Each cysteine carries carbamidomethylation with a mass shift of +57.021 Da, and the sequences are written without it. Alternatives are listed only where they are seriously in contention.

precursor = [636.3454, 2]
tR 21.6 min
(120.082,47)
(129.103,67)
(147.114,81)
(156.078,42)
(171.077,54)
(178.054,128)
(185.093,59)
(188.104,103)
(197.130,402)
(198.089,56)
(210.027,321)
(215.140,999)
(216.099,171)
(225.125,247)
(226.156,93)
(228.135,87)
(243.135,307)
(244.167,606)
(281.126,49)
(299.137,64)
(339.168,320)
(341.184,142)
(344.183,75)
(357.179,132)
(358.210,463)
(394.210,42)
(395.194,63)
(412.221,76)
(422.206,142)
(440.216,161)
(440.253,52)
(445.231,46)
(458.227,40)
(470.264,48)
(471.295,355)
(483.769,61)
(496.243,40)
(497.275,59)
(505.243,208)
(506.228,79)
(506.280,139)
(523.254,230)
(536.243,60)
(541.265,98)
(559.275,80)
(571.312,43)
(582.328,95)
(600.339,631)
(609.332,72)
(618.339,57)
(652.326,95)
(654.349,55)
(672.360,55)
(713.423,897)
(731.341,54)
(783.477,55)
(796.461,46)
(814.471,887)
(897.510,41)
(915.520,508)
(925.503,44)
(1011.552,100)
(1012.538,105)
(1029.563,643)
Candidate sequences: {"ELNTTLEINPK": "99%"}
Mods: none
Chemical formula: C55H94N14O20
Calculated mass: 1270.6769 Da
Bonds covered: 9 of 10
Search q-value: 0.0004
Observed mass: 1270.676 Da
Residues the ladder does not order: E1-L2
Ions assigned:
(120.082,47) unassigned
(129.103,67) y1-H2O
(147.114,81) y1
(156.078,42) unassigned
(171.077,54) unassigned
(178.054,128) unassigned
(185.093,59) unassigned
(188.104,103) NT-CO internal
(197.130,402) unassigned
(198.089,56) NT-H2O internal
(210.027,321) unassigned
(215.140,999) a2
(216.099,171) NT internal
(225.125,247) b2-H2O
(226.156,93) y2-H2O
(228.135,87) LN internal
(243.135,307) b2
(244.167,606) y2
(281.126,49) unassigned
(299.137,64) unassigned
(339.168,320) b3-H2O
(341.184,142) y3-NH3
(344.183,75) TLE internal
(357.179,132) b3
(358.210,463) y3
(394.210,42) unassigned
(395.194,63) unassigned
(412.221,76) unassigned
(422.206,142) unassigned
(440.216,161) b4-H2O
(440.253,52) unassigned
(445.231,46) TTLE internal
(458.227,40) b4
(470.264,48) LEIN internal
(471.295,355) y4
(483.769,61) unassigned
(496.243,40) unassigned
(497.275,59) unassigned
(505.243,208) unassigned
(506.228,79) unassigned
(506.280,139) y9-H2O^2
(523.254,230) unassigned
(536.243,60) unassigned
(541.265,98) b5-H2O
(559.275,80) b5
(571.312,43) unassigned
(582.328,95) y5-H2O
(600.339,631) y5
(609.332,72) unassigned
(618.339,57) unassigned
(652.326,95) unassigned
(654.349,55) b6-H2O
(672.360,55) b6
(713.423,897) y6
(731.341,54) unassigned
(783.477,55) unassigned
(796.461,46) y7-H2O
(814.471,887) y7
(897.510,41) y8-H2O
(915.520,508) y8
(925.503,44) unassigned
(1011.552,100) y9-H2O
(1012.538,105) y9-NH3
(1029.563,643) y9

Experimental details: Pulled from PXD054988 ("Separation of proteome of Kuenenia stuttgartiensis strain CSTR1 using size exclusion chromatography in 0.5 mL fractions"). Organism(s): Candidatus Kuenenia stuttgartensis. Sample details: run type: fraction series; strain: CSTR1; material: cell extract; extract: size exclusion fraction F4 (0.5 mL); fraction: F4. The peptides come from proteins digested with trypsin. Run on Orbitrap Fusion, fragmented with HCD.